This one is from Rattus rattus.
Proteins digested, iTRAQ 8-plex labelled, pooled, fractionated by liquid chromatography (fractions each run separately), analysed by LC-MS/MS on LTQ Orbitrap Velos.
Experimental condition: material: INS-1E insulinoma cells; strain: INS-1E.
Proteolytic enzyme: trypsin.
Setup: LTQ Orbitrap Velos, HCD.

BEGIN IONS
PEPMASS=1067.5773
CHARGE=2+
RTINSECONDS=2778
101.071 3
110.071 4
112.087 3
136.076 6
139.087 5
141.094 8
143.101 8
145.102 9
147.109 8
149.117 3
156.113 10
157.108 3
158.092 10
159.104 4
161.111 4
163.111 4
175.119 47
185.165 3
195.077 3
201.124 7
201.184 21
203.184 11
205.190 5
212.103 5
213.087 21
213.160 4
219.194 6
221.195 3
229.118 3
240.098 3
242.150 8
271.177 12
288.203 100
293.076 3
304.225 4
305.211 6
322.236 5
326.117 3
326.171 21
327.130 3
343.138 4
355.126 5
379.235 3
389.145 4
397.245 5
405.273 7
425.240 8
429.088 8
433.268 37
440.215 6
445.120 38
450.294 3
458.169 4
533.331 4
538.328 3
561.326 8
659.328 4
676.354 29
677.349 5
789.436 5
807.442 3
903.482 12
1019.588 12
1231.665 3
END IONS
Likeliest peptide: [+304.2054]-QQDLNPDLVLQYDIR (prob. 99%)
Modifications: an iTRAQ 8-plex tag on the N-terminus
Elemental formula: C87[13C]7H152N25[15N]O30
Precursor error: +1.3 ppm
Intensity explained: 66%
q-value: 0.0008
Order not fixed by the main ion series: P6-D7, L8-V9, L10-D13
Annotated peaks: y1 = 175.119 | y2 = 288.203 | y6 = 807.442 | y8 = 1019.588 | y10 = 1231.665 | b1 = 433.268 | b2 = 561.326 | b3 = 676.354 | b4 = 789.436 | b5 = 903.482 | y1-H2O = 157.108 | y1-NH3 = 158.092 | y2-NH3 = 271.177 | b3-NH3 = 659.328 | a1 = 405.273 | a2 = 533.331 | internal LV-CO = 185.165 | internal DL-CO = 201.124 | internal NP = 212.103 | internal PD = 213.087 | internal LV = 213.160 | internal DL = 229.118 | internal LQ = 242.150 | internal PDL = 326.171 | internal NPD = 327.130 | internal PDLV = 425.240 | internal DLNP = 440.215 | internal PDLVL = 538.328 | imm. Q = 101.071 | imm. R-NH3 = 112.087 | imm. Y = 136.076 | tag ion = 305.211 | b3 M+1 = 677.349